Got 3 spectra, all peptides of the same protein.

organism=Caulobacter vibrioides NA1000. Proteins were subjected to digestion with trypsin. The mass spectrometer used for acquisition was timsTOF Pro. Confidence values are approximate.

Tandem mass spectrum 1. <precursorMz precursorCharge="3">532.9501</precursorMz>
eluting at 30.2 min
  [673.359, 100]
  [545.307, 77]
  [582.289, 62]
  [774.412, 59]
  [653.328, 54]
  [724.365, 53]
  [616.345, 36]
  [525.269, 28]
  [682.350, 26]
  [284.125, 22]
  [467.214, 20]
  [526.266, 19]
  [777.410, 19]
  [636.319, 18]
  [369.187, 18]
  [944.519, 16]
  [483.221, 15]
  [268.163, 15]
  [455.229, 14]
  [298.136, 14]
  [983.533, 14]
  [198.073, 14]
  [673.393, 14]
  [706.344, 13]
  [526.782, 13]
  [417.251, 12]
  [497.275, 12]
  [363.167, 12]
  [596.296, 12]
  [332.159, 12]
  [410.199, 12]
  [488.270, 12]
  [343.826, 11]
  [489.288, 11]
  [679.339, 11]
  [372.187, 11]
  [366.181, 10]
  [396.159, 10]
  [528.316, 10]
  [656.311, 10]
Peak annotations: 417.251 [y3 +LER]; 545.307 [y5 +GA]; 616.345 [y6 +A]; 673.359 [y7 +G]; 774.412 [y8 +T]; 944.519 [y10 +AV]; 525.269 [b6]; 653.328 [b8 +AG]; 724.365 [b9 +A]; 983.533 [y11-H2O]; 497.275 [a6]; 284.125 [int(APD)]; 483.221 [int(PDAAGA)]
Ranked matches:
- VAAPDAAGAVTGAGALER | 0.99

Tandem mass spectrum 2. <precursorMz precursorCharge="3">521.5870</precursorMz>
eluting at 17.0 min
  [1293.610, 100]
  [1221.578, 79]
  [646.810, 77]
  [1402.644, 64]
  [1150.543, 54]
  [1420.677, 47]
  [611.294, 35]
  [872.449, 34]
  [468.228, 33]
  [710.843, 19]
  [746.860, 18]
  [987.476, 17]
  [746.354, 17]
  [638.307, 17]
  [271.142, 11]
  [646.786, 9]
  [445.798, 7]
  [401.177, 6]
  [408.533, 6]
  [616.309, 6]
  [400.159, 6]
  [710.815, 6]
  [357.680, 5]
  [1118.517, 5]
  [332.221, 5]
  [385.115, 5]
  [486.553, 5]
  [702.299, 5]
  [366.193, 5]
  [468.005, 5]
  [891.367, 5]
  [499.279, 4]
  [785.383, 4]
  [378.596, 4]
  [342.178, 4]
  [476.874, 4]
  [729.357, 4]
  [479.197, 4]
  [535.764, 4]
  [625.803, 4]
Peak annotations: 872.449 [y7]; 987.476 [y8 +D]; 1150.543 [y9 +Y]; 1221.578 [y10 +A]; 611.294 [y10++]; 646.810 [y11++ +A]; 1420.677 [y12 +Q]; 710.843 [y12++]; 746.354 [y13++ +A]; 271.142 [b3 +AAQ]; 342.178 [b4 +A]; 400.159 [int(HFD)]; 746.860 [y13++ isotope]
Ranked matches:
- AAQAAYDAAHFDRR | 0.99

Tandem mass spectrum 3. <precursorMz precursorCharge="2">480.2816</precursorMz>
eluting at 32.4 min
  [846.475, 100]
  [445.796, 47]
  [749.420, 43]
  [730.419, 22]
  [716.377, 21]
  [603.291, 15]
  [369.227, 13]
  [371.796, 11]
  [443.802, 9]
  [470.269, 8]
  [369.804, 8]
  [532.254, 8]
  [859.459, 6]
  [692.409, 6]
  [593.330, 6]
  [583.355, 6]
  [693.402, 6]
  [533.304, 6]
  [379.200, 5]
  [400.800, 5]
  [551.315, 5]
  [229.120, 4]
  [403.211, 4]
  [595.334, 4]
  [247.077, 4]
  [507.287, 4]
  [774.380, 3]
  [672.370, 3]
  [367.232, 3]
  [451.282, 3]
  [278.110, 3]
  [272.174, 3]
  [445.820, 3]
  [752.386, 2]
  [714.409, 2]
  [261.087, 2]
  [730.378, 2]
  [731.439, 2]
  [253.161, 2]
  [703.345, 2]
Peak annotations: 379.200 [y3 +TMK]; 593.330 [y5 +LT]; 749.420 [y7 +GV]; 846.475 [y8 +P]; 367.232 [b4]
Ranked matches:
- IPGVLTTMK | 0.99
Another precursor seems to contribute: VEFLTPPR (2+), giving 470.269 [y4]; 583.355 [y5]; 730.419 [y6]; 859.459 [y7]

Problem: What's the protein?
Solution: Periplasmic multidrug efflux lipoprotein (CCNA_03218, A0A0H3CCK1).

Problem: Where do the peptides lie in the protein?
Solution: VAAPDAAGAVTGAGALER (45-62), IPGVLTTMK (72-80), AAQAAYDAAHFDRR (145-158).

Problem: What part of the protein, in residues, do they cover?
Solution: In residues: 41 of 358, or 11%.